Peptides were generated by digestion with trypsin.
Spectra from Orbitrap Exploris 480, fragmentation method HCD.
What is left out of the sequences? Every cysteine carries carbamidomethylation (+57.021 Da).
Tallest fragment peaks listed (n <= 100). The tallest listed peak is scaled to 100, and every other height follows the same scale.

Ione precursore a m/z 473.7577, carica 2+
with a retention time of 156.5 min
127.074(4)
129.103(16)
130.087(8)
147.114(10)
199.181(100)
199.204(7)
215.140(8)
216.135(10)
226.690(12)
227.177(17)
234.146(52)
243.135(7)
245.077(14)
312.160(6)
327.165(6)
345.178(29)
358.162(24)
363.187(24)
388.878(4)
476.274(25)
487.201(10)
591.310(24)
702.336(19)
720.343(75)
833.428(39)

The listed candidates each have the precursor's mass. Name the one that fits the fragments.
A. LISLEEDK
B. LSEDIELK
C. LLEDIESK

Chosen: C (LLEDIESK).

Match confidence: very strong
Fragment assignments:
129.10: y1-H2O
130.09: y1-NH3
147.11: y1
199.18: a2
215.14: internal LE-CO
216.14: y2-H2O
227.18: b2
234.15: y2
243.14: internal LE
245.08: internal ED
345.18: y3-H2O
358.16: internal LED
363.19: y3
476.27: y4
591.31: y5
702.34: y6-H2O
720.34: y6
833.43: y7